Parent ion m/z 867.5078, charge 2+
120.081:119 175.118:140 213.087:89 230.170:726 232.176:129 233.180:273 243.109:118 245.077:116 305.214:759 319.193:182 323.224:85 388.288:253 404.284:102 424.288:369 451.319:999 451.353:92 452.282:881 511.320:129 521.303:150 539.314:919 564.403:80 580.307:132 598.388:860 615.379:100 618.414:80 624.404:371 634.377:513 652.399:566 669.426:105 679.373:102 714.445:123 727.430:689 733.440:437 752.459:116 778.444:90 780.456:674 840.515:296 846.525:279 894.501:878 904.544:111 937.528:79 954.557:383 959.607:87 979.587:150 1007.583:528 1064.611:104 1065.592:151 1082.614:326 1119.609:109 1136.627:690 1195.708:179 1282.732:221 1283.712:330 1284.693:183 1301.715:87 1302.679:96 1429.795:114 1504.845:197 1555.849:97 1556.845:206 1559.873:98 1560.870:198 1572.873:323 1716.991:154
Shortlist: {"(tmtpro)-FSIQNLEFK(tmtpro)": "99%"}
Modifications: a TMTpro tag on the N-terminus and a TMTpro tag on K9 | Calculated monoisotopic mass: 1733.0009 Da | Bonds covered: 8 of 8 | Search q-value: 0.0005 | Neutral mass: 1733.001 Da | Order not fixed by the main ion series: none
Annotated peaks: 120.081 imm F | 243.109 QN internal | 305.214 intact tag | 424.288 a1 | 451.319 y1 | 452.282 b1 | 511.320 a2 | 521.303 b2-H2O | 539.314 b2 | 598.388 y2 | 624.404 a3 | 652.399 b3 | 727.430 y3 | 752.459 a4 | 780.456 b4 | 840.515 y4 | 894.501 b5 | 937.528 y5-NH3 | 954.557 y5 | 979.587 a6 | 1007.583 b6 | 1064.611 y6-H2O | 1065.592 y6-NH3 | 1082.614 y6 | 1119.609 b7-NH3 | 1136.627 b7 | 1195.708 y7 | 1282.732 y8

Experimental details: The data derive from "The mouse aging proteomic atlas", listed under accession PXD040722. The sample material stems from Mus musculus. Enzymatic digestion was performed using trypsin. Analysis was carried out on Orbitrap Fusion Lumos.